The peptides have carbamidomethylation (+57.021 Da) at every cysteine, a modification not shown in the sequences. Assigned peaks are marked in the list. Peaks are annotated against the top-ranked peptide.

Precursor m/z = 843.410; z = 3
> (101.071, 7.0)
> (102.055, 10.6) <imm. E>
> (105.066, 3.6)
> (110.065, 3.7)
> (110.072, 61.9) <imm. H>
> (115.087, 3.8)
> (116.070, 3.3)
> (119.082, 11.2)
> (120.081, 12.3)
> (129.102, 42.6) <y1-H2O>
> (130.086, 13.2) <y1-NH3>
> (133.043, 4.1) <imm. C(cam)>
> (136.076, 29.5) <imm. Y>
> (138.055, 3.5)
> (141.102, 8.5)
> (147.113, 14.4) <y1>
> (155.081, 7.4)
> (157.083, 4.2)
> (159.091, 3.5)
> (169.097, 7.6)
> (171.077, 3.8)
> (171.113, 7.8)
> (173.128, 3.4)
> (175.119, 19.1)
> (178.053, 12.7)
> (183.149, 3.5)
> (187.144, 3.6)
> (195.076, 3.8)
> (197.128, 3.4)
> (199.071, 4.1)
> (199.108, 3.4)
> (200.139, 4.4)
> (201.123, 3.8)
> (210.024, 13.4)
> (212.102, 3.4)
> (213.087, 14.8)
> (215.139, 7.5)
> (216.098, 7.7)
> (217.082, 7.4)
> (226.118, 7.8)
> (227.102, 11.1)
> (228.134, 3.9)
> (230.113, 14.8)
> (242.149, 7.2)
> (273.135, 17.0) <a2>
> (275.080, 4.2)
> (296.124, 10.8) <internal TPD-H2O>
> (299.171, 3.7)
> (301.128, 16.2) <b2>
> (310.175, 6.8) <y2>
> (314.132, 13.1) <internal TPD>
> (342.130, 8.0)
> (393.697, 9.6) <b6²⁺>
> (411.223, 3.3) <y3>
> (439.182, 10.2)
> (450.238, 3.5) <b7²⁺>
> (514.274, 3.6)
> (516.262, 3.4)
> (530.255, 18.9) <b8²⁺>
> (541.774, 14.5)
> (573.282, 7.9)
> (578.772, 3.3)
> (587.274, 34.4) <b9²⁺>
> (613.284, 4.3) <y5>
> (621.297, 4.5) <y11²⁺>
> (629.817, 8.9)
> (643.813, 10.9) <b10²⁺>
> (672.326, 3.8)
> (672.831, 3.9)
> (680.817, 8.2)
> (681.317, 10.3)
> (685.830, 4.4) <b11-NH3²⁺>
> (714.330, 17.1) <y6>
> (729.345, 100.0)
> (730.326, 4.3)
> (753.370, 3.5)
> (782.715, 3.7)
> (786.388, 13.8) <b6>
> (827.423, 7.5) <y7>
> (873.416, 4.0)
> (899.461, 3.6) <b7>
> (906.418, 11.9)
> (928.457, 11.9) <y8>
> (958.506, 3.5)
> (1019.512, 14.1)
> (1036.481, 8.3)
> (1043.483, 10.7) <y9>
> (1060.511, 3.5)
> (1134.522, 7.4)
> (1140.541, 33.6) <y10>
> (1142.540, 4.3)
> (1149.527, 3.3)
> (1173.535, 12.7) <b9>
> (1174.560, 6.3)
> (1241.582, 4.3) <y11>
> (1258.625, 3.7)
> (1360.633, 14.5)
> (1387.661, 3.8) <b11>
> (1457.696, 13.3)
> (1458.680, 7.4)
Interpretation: HYSRLEICNLTPDTLTSDTYK with an M+1 precursor
Confidence in the match: highly likely, 90%
Intensity explained: 44%
Cleavages seen: 15 of 20
Source protein: Calpain-2 catalytic subunit (CAPN2, P17655)
Species: Homo sapiens
Observed mass: 2527.208 Da (M+1 peak)

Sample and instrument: Sampled organism(s): Homo sapiens. Experimental condition: material: peripheral blood mononuclear cells; treatment: inflammatory stimulation; extract: cytoplasmic protein fraction; method: Q Exactive, shotgun LC-MS/MS. The proteins underwent trypsin digestion. The data were collected using HCD fragmentation.